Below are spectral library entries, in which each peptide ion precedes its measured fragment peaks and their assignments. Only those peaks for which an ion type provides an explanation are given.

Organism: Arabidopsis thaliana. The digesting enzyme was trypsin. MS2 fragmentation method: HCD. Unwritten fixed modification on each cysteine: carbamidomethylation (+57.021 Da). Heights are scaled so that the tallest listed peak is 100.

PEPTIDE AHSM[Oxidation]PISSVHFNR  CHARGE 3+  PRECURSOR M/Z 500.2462
175.119 48 y1
181.108 33 a2
209.103 82 b2
287.148 29 y4 2+
436.230 58 y3
443.171 19 b4
573.288 61 y4
672.352 19 y5
759.396 30 y6
846.419 100 y7
959.506 24 y8
1056.555 56 y9
ID confidence: high, 99%

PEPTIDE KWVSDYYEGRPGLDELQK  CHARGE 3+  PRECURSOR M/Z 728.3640
159.091 100 Imm-W
257.161 65 y2-H2O
258.141 34 y2-NH3
275.169 36 y2
298.155 60 b2-NH3
388.256 28 y3
517.299 31 y4
616.312 38 b5
784.395 43 y13 2+
885.438 35 y15 2+
898.416 28 b15 2+
899.468 40 y8
926.452 29 y16-NH3 2+
934.955 100 y16 2+
1028.000 28 y17 2+
1112.610 35 y10
1241.645 57 y11
1404.722 40 y12
1567.778 34 y13
1568.769 38 y13 M+1
ID confidence: high, 99%

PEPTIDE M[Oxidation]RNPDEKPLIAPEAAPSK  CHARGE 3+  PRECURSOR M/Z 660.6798
234.145 17 y2
298.140 33 internal-APE
324.228 16 internal-PLI
331.198 100 y3
369.177 30 internal-APEA
402.235 19 y4
418.188 17 b3
473.271 17 y5
492.732 15 b8 2+
566.268 50 b5-CH4SO
630.266 52 b5
695.312 36 b6-CH4SO
699.368 90 y7
759.310 48 b6
770.403 61 y8
823.405 65 b7-CH4SO
883.489 48 y9
887.400 29 b7
996.573 15 y10
ID confidence: high, 99%